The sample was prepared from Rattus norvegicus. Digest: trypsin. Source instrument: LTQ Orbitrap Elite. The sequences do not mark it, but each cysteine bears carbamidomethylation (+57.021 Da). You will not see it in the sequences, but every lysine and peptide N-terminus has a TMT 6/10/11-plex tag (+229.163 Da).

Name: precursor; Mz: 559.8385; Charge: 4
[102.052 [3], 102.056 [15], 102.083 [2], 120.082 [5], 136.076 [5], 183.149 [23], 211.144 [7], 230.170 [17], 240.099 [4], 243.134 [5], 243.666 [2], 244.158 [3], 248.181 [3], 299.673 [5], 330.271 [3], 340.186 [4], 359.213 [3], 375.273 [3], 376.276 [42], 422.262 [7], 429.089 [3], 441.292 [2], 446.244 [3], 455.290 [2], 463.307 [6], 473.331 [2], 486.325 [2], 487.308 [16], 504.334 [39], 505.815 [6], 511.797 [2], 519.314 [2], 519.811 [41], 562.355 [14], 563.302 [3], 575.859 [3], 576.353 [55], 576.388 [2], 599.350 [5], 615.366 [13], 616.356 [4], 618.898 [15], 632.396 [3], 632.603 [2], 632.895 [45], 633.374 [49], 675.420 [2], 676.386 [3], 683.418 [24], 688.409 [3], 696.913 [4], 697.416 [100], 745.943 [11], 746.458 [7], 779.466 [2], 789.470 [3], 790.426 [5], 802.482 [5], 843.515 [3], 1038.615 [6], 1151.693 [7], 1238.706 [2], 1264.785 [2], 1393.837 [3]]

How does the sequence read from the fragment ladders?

Taking the precursor at m/z 559.8385 with its charge of 4+, we get a neutral mass of 2235.325 Da.

y fragments, read from the C-terminus, starting with one water and one proton (19.018):
y1 376.276: +357.258 = K(+229.16)
y2 504.334: +128.058 = Q
y3 633.374: +129.040 = E
y4 746.458: +113.084 = L/I
y5 843.515: +97.057 = P
From the end of the y ladder to the whole peptide (MH+): 1392.82 = a stretch that the mass alone does not identify

b ions: N-terminus first, starting mass one proton (1.007):
b1 359.213: +358.206 = E with the terminal +229.16
b? 1038.615: +679.402 = a stretch that the mass alone does not identify
b? 1151.693: +113.078 = L/I
b? 1264.785: +113.092 = L/I
b? 1393.837: +129.052 = E

Partial sequence: E{679.402}LLEPLEQK. Read L as L or I.

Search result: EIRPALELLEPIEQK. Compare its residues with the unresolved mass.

679.402: IRPALE, 679.402 by calculation
Total: 2235.324 Da calculated, 2235.325 Da from the precursor.

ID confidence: very high, 99%
Ions assigned: {"697.416": "b(10)++", "576.353": "b(8)++", "633.374": "y(3)+", "632.895": "b(9)++", "376.276": "y(1)+", "519.811": "b(7)++", "504.334": "y(2)+", "183.149": "int. PI-CO", "230.170": "whole tag", "487.308": "y(2)-NH3+", "102.056": "imm(E)", "615.366": "y(3)-H2O+", "745.943": "b(11)++", "746.458": "y(4)+", "1151.693": "b(8)+", "422.262": "y(5)++", "211.144": "int. PI", "1038.615": "b(7)+", "243.134": "int. LE", "802.482": "b(12)++", "340.186": "int. LEP", "616.356": "y(3)-NH3+", "1393.837": "b(10)+", "688.409": "b(10)-H2O++", "843.515": "y(5)+", "359.213": "b(1)+", "244.158": "y(2)-NH3++", "486.325": "y(2)-H2O+", "779.466": "b(5)-NH3+", "1264.785": "b(9)+", "455.290": "b(6)++"}